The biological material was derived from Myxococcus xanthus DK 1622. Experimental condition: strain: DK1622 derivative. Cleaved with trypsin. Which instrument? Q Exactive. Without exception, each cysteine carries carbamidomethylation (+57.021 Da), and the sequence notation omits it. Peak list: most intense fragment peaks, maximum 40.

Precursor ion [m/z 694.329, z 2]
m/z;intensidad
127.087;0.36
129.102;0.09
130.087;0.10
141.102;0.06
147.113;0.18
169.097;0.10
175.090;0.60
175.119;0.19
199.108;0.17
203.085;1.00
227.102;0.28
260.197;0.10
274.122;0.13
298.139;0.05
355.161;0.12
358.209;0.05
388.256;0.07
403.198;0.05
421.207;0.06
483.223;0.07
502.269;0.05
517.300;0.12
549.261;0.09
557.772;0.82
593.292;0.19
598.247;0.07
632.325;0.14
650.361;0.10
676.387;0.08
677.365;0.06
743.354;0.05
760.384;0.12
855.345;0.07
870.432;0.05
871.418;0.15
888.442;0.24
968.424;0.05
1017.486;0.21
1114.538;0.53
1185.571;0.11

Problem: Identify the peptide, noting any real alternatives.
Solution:
1. AMAPEQQDEQLK - 99%

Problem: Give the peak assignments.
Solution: 129.102 = y(1)-18, 130.087 = y(1)-17, 141.102 = int AP-28, 147.113 = y(1), 169.097 = int AP, 175.090 = a(2), 199.108 = int PE-28, 203.085 = b(2), 227.102 = int PE, 260.197 = y(2), 274.122 = b(3), 298.139 = int APE, 355.161 = int PEQ, 388.256 = y(3), 483.223 = int PEQQ, 517.300 = y(4), 549.261 = y(9)-17(2+), 557.772 = y(9)(2+), 593.292 = y(10)(2+), 598.247 = int PEQQD, 632.325 = y(5), 743.354 = y(6)-17, 760.384 = y(6), 870.432 = y(7)-18, 871.418 = y(7)-17, 888.442 = y(7), 1017.486 = y(8), 1114.538 = y(9), 1185.571 = y(10)

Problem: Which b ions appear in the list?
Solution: b2 and b3.

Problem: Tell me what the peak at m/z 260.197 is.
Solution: Assignment for m/z 260.197: y(2), i.e. the last 2 residues (LK), charge 1+.